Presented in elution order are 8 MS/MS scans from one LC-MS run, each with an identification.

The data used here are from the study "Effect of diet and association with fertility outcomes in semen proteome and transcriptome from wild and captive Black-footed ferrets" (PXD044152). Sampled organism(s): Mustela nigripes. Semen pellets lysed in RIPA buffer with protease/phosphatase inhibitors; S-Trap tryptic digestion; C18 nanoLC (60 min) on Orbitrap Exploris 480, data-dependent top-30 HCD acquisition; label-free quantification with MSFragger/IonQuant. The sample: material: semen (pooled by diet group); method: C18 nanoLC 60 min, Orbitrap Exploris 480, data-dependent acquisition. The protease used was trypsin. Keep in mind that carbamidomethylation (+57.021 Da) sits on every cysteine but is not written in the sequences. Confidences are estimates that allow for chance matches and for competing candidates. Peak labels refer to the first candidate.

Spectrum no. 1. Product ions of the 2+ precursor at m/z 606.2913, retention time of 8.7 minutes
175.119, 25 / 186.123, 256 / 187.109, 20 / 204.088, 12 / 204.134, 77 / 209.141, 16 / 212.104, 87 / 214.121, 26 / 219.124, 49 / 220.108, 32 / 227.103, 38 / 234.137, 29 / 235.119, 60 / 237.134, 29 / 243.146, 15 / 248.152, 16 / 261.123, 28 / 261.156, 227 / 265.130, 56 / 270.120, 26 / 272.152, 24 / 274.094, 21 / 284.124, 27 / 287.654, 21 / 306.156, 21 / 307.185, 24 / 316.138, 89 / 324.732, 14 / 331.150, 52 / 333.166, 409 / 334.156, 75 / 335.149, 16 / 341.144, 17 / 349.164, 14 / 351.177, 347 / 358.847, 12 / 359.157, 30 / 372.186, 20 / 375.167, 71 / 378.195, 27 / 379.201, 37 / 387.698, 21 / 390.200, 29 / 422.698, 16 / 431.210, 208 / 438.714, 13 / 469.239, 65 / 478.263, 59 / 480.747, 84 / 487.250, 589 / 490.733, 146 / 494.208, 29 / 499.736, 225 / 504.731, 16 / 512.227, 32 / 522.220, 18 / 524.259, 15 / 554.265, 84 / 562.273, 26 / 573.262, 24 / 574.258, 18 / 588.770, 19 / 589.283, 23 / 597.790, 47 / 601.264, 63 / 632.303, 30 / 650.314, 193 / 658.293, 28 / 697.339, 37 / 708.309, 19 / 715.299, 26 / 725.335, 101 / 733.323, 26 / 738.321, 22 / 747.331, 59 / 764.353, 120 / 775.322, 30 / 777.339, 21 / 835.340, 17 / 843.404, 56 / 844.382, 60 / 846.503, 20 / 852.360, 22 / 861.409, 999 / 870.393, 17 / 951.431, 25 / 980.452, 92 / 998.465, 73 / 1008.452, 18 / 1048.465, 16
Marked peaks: y2 +GK 204.134; y3 +G 261.156; y4 +E 390.200; y5 +P 487.250; y6 +Y 650.314; y7 +N 764.353; y8 +P 861.409; y8 2+ 431.210; y9 +H 998.465; y9 2+ 499.736; b2 +NV 214.121; b3 +H 351.177; b5 +PN 562.273; b6 +Y 725.335; b8 +PE 951.431; b9 +G 1008.452; b9 2+ 504.731; y2-NH3 187.109; y3-H2O 243.146; y4-H2O 372.186; y5-H2O 469.239; y6-H2O 632.303; y7-NH3 747.331; y8-H2O 843.404; y8-NH3 844.382; y8-NH3 2+ 422.698; y9-H2O 980.452; y9-H2O 2+ 490.733; b3-H2O 333.166; b6-NH3 708.309; a2 186.123; a6 697.339; VH-CO internal 209.141; PN internal 212.104; PE internal 227.103; HP internal 235.119; VH internal 237.134; YP internal 261.123; PEG internal 284.124; PEGG internal 341.144; HPN internal 349.164; PNY internal 375.167; HPNY internal 512.227; PNYPE internal 601.264
Ranking:
1. NVHPNYPEGGK, probability 99%
PTMs: none; Calculated mass: 1210.5731 Da; Intensity explained: 78%; Bond coverage: 8 of 10; Precursor neutral mass: 1210.568 Da

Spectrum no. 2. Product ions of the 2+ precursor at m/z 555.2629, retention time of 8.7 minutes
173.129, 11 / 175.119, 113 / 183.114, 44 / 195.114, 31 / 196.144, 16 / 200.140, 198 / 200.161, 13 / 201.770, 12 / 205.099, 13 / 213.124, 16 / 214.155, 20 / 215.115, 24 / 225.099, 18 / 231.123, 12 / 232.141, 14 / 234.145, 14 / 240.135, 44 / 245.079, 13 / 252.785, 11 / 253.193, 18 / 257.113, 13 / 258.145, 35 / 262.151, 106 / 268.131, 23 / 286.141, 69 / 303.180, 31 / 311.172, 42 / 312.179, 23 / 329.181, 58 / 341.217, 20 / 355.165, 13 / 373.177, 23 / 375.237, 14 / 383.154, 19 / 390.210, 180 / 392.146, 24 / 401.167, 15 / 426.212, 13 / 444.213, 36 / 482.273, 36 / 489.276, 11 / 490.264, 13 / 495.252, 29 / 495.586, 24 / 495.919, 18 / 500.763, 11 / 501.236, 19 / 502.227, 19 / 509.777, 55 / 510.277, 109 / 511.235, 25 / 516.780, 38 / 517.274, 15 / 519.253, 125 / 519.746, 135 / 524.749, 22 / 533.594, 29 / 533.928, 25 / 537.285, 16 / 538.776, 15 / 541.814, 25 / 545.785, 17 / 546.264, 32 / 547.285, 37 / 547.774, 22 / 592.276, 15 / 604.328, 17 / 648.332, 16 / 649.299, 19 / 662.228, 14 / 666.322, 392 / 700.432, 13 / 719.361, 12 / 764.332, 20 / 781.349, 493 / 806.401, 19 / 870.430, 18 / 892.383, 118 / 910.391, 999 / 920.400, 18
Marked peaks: y1 +R 175.119; y2 +G 232.141; y3 +A 303.180; y4 +S 390.210; y5 +E 519.253; y6 +F 666.322; y7 +D 781.349; y8 +E 910.391; y9 2+ +K 519.746; b2 +AK 200.140; b3 +E 329.181; b4 +D 444.213; y2-NH3 215.115; y5-NH3 502.227; y6-NH3 649.299; y8-H2O 892.383; y9-NH3 2+ 511.235; b2-NH3 183.114; b3-H2O 311.172; precursor-H2O 2+ 546.264; KE-H2O internal 240.135; ED internal 245.079; KE internal 258.145; EDF internal 392.146
Ranking:
1. AKEDFESAGR, probability 99%
PTMs: none; Calculated mass: 1108.5149 Da; Intensity explained: 71%; Bond coverage: 9 of 9; Protein: Hyaluronidase (SPAM1, A0A8U0NMP2); Precursor neutral mass: 1108.511 Da

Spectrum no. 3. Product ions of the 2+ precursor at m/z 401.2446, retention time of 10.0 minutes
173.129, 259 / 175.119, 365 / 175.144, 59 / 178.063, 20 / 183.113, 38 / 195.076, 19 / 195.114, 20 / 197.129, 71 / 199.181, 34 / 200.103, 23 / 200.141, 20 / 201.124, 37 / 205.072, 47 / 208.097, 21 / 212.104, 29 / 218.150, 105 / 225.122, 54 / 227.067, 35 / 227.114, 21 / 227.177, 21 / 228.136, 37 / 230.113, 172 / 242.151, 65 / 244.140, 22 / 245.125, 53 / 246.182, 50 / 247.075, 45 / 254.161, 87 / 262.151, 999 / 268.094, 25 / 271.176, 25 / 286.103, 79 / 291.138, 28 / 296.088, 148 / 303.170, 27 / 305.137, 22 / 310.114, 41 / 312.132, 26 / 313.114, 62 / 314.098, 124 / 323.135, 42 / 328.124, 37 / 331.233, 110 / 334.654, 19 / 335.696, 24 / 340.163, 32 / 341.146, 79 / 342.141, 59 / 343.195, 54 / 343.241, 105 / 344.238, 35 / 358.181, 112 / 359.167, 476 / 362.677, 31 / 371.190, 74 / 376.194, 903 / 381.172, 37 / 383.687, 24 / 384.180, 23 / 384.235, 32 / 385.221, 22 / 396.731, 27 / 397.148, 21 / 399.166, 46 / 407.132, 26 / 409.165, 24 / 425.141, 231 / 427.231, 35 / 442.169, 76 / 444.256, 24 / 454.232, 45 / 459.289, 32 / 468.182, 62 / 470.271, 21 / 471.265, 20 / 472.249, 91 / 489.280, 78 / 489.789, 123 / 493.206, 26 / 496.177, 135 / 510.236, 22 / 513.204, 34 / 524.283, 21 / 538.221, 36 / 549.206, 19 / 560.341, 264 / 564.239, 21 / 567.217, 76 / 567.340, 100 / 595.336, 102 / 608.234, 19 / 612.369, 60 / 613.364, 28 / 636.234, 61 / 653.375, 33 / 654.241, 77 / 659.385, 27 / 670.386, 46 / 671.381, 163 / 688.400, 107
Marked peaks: y2 +AK 218.150; y3 +L 331.233; y4 +Q 459.289; y5 +T 560.341; y6 +Q 688.400; b2 +LQ 242.151; b3 +T 343.195; b4 +Q 471.265; y2-H2O 200.141; y2-NH3 201.124; y6-H2O 670.386; y6-NH3 671.381; y6-H2O 2+ 335.696; b2-NH3 225.122; b4-NH3 454.232
Ranking:
1. LQTQLAK, probability 90%
PTMs: none; Calculated mass: 800.4756 Da; Intensity explained: 14%; Bond coverage: 5 of 6; Protein: Tektin (TEKT5, M3YT93); Precursor neutral mass: 800.475 Da

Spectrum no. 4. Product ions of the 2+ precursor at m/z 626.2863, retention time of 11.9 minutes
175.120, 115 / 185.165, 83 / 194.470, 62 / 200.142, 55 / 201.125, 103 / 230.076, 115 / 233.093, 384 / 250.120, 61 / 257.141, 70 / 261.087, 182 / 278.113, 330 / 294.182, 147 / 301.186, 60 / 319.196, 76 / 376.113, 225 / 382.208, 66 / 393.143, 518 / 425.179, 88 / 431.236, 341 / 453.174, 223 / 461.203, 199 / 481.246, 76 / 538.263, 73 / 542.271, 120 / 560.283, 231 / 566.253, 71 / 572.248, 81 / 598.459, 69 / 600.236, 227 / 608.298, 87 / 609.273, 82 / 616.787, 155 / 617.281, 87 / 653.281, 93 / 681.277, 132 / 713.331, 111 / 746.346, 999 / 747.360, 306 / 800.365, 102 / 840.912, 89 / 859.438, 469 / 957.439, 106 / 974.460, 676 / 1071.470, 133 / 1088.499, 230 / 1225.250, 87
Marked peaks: y2 +FK 294.182; y3 +H 431.236; y4 +E 560.283; y6 +GE 746.346; y7 +L 859.438; y8 +D 974.460; y9 +N 1088.499; b2 +YN 278.113; b3 +D 393.143; y4-H2O 542.271; y8-NH3 957.439; y9-NH3 1071.470; b2-NH3 261.087; b3-NH3 376.113; a2 250.120; precursor-H2O 2+ 617.281; ND internal 230.076; GEEH internal 453.174
Ranking:
1. YNDLGEEHFK, probability 99%
PTMs: none; Calculated mass: 1250.5568 Da; Intensity explained: 62%; Bond coverage: 7 of 9; Protein: Albumin (ALB, M3YD14); Precursor neutral mass: 1250.558 Da

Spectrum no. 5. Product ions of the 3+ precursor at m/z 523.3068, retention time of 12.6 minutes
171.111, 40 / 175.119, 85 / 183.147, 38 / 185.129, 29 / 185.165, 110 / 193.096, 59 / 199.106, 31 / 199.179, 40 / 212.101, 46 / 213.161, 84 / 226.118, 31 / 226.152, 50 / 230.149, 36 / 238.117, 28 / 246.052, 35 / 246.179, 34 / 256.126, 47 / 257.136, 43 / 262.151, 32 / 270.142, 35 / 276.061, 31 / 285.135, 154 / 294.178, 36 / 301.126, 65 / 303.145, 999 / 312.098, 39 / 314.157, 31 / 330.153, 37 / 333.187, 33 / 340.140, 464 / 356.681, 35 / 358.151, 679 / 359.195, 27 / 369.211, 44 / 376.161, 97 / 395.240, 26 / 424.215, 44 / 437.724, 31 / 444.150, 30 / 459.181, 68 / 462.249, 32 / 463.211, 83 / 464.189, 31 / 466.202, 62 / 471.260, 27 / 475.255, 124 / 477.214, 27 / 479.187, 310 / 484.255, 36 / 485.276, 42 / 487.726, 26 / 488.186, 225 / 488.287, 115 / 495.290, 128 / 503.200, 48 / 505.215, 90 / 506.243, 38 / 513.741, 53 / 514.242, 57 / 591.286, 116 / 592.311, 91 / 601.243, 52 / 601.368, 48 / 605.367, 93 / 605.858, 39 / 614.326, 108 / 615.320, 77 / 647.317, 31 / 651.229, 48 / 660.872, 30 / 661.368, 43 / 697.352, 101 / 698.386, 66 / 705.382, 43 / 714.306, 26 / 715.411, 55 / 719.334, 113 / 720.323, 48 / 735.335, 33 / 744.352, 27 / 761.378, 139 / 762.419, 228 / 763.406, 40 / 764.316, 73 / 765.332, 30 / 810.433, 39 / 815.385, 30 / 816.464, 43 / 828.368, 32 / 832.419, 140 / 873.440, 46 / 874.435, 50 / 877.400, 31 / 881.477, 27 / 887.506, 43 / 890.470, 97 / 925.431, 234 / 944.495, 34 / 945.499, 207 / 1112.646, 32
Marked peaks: y2 +VK 246.179; y8 816.464; y9 +A 887.506; y11 +PK 1112.646; y12 2+ +P 605.367; b2 +TK 230.149; b3 +E 359.195; y13-H2O 2+ 660.872; y13-NH3 2+ 661.368
Ranking:
1. TKEPPKAADAVTLVK, probability 90%
PTMs: none; Calculated mass: 1566.8981 Da; Intensity explained: 5%; Bond coverage: 6 of 14; Precursor neutral mass: 1566.899 Da

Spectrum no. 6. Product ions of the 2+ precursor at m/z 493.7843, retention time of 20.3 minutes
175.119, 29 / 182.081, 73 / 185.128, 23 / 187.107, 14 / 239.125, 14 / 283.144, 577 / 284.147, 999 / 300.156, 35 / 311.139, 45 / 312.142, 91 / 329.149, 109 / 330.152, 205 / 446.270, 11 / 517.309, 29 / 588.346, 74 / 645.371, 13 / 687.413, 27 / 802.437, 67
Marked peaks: y1 +R 175.119; y4 +GIT 446.270; y5 +A 517.309; y6 +A 588.346; y7 +V 687.413; y8 +D 802.437; b2 +AL 185.128; b3 +D 300.156
Ranking:
1. ALDVAAGITR, probability 90%
PTMs: none; Calculated mass: 985.5556 Da; Intensity explained: 12%; Bond coverage: 6 of 9; Protein: Receptor expression-enhancing protein (REEP6, A0A8U0V8E3); Precursor neutral mass: 985.554 Da

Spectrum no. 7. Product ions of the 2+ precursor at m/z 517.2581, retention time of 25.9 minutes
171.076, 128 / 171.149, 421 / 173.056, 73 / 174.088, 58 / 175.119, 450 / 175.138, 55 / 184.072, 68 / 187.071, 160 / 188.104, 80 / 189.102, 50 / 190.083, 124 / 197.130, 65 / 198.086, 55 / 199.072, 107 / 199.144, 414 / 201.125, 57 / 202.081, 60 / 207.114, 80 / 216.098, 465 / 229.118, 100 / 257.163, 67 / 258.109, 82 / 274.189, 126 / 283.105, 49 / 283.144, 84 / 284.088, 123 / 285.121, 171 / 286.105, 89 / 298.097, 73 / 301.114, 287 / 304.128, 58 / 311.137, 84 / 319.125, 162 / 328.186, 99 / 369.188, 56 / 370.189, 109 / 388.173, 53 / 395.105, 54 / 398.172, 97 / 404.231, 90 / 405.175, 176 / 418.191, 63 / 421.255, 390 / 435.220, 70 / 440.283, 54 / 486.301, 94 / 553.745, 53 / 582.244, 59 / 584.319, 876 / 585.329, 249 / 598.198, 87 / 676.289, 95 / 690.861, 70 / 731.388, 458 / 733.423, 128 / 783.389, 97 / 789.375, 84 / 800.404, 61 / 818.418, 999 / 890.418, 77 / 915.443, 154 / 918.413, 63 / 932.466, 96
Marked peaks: y1 +R 175.119; y2 +V 274.189; y3 +F 421.255; y4 +Y 584.319; y5 +F 731.388; y6 +S 818.418; y7 +N 932.466; b2 +TN 216.098; y2-NH3 257.163; y3-NH3 404.231; y6-H2O 800.404; y7-NH3 915.443; b2-H2O 198.086; b2-NH3 199.072; b3-H2O 285.121; b3-NH3 286.105; a2 188.104; NS-CO internal 174.088; NS-H2O internal 184.072; NS internal 202.081; FY-CO internal 283.144; FY internal 311.137; SFY internal 398.172
Ranking:
1. TNSFYFVR, probability 99%
PTMs: none; Calculated mass: 1032.5029 Da; Intensity explained: 54%; Bond coverage: 7 of 7; Protein: Glycosyl-phosphatidylinositol-anchored molecule-like protein (LOC123390346, A0A8U0UVH9); Precursor neutral mass: 1032.502 Da

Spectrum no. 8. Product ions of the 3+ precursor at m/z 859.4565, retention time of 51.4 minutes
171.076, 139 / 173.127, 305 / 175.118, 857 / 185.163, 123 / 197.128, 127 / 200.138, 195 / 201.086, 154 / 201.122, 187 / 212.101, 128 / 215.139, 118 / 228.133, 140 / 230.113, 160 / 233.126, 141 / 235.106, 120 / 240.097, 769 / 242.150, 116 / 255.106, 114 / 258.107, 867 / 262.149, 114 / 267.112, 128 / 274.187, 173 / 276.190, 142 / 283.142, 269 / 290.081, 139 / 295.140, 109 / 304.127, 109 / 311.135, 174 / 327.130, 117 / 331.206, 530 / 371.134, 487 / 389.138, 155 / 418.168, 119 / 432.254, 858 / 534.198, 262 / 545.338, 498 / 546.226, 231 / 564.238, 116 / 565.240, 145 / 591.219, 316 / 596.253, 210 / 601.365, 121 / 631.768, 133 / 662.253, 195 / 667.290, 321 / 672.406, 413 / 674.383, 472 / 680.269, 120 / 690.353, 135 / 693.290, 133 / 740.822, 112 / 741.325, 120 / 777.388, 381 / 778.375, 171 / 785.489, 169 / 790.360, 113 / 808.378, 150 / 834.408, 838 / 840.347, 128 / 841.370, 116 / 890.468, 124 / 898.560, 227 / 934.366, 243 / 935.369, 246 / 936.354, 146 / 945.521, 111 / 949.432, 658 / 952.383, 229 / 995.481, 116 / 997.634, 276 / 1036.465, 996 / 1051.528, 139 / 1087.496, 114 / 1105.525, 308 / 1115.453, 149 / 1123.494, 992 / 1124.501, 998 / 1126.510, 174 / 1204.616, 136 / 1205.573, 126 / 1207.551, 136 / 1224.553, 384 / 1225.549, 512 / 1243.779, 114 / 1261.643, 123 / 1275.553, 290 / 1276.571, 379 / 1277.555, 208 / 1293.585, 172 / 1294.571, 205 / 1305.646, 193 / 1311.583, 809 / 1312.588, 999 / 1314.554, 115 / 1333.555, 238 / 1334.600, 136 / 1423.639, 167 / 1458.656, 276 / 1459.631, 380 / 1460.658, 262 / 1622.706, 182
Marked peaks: y1 +R 175.118; y5 601.365; y6 +A 672.406; y7 +L 785.489; y8 +L 898.560; y9 +V 997.634; y11 +FV 1243.779; b2 +EA 201.086; b13 2+ 596.253; b14 2+ +A 631.768; b15 +A 1333.555; b15 2+ 667.290; b16 2+ +F 740.822; b17 2+ +V 790.360; b16 2+ M+1 741.325
Ranking:
1. EAAHAQAEGPGDGAAFVVLLAEALLR, probability 90%
PTMs: none; Calculated mass: 2575.3395 Da; Intensity explained: 13%; Bond coverage: 11 of 25; Protein: T-complex protein 1 subunit theta-like 2 (CCT8L2, A0A8U0SG49); Precursor neutral mass: 2575.348 Da